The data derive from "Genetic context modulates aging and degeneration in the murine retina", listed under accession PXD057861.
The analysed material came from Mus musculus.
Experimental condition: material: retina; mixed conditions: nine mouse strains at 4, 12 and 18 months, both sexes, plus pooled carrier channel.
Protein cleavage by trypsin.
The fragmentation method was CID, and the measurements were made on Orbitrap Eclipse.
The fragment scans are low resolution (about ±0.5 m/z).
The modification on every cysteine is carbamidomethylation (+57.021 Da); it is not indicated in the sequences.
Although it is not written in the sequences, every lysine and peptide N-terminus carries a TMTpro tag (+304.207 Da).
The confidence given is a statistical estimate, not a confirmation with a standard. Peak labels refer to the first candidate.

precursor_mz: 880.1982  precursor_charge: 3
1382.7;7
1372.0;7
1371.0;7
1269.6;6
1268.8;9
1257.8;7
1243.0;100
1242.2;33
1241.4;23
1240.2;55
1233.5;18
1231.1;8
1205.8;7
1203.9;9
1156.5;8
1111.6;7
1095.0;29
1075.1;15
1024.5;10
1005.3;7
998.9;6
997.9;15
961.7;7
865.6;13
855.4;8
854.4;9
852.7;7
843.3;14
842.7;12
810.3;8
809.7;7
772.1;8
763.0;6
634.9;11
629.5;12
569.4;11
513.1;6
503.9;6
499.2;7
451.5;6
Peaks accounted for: 451.5 [y1+ +K]; 997.9 [y3+ +NK]; 1257.8 [y5+ +FL]; 629.5 [y5++]; 1371.0 [y6+ +L]; 842.7 [y9++ +SII]; 1075.1 [y13++]; 854.4 [b4+]; 1268.8 [b8+]; 634.9 [b8++]; 1095.0 [b13++]; 865.6 [y2-H2O+]; 1024.5 [b6-H2O+]; 569.4 [b7-H2O++]; 998.9 [y3+ M+1]; 1372.0 [y6+ M+1]
Plausible peptides:
1. WFTDTSIILFLNKK: almost certain, 99%
Modified residues: only the fixed ones
Elemental formula: C108[13C]21H203N21[15N]6O30
Theoretical neutral mass: 2637.5716 Da
Precursor error: +0.5 ppm
Matched intensity: 32%
Bonds covered: 7 of 13